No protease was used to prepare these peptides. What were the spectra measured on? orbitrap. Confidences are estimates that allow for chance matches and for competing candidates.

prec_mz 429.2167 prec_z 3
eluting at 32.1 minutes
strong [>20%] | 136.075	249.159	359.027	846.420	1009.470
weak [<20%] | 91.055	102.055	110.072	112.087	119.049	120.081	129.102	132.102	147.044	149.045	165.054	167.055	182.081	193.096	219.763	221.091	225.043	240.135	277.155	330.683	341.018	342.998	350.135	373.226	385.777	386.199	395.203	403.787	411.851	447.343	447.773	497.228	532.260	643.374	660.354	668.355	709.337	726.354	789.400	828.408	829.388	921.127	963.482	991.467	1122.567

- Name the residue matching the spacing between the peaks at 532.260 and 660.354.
  The residue matching the gap of 128.094 is lysine (K), residue mass 128.095.

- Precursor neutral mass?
  1284.628 Da, the result of (m/z minus 1.00728) times 3.

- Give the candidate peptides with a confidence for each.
  1. YLYGEKHRGY, confident, 99%

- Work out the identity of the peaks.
  imm(E) (102.055); imm(H) (110.072); imm(R-17) (112.087); imm(Y) (136.075); y1 (182.081); y2-18 (221.091); a2 (249.159); b2 (277.155); y5^2 (330.683); internal YGE (350.135); y6-18^2 (386.199); y3 (395.203); y4 (532.260); y5 (660.354); y6 (789.400); y7-18 (828.408); y7-17 (829.388); y7 (846.420); y8-18 (991.467); y8 (1009.470); y9 (1122.567)

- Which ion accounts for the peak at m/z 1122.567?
  The ion at m/z 1122.567 is y9, corresponding to the last 9 residues (LYGEKHRGY), charge 1+.

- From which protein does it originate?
  Malonyl-CoA decarboxylase, mitochondrial (MLYCD, O95822), residues 405 to 414.

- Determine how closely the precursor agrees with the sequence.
  Theoretical m/z = 429.2157, thus error = +2.4 ppm.